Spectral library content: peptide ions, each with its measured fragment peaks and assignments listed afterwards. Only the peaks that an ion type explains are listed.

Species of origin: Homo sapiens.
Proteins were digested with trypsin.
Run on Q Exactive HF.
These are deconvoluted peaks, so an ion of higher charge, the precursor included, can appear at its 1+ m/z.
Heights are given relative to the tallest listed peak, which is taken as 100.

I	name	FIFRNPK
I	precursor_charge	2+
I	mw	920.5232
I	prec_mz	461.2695
m/z | abundance | Annotation
--- | --- | ---
120.0809 | 96 | imm(F)
129.1023 | 6 | y1-H2O+
130.0863 | 5 | y1-NH3+
147.1127 | 5 | y1+
212.1028 | 5 | internal-NP
233.1647 | 63 | a2+
261.1595 | 11 | b2+
304.1764 | 5 | internal-FR
358.2080 | 6 | y3+
514.3097 | 8 | y4+
564.3287 | 3 | b4+
644.3507 | 15 | y5-NH3+
661.3779 | 100 | y5+
757.4351 | 4 | y6-NH3+
774.4617 | 45 | y6+
775.4245 | 7 | b6+
921.5299 | 28 | prec+
Probability: 99%

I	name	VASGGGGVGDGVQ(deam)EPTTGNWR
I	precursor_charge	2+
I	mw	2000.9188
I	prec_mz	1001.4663
m/z | abundance | Annotation
--- | --- | ---
143.1178 | 4 | a2+
171.1126 | 6 | b2+
175.1188 | 8 | y1+
361.1976 | 7 | y2+
458.2348 | 5 | a7+
468.2195 | 9 | b7-H2O+
486.2302 | 12 | b7+
532.2623 | 13 | y4+
557.3033 | 8 | a8+
567.2881 | 10 | b8-H2O+
585.2986 | 9 | b8+
633.3098 | 10 | y5+
734.3563 | 3 | y6+
757.3459 | 5 | b10+
796.3557 | 4 | b11-H2O+
831.4101 | 100 | y7+
895.4250 | 3 | b12-H2O+
960.4523 | 28 | y8+
1089.4950 | 43 | y9+
1188.5634 | 7 | y10+
1245.5846 | 35 | y11+
1360.6099 | 13 | y12+
1399.6144 | 5 | y13-H2O+
1417.6328 | 62 | y13+
1516.6971 | 5 | y14+
1573.7168 | 7 | y15+
1630.7402 | 5 | y16+
Probability: 99%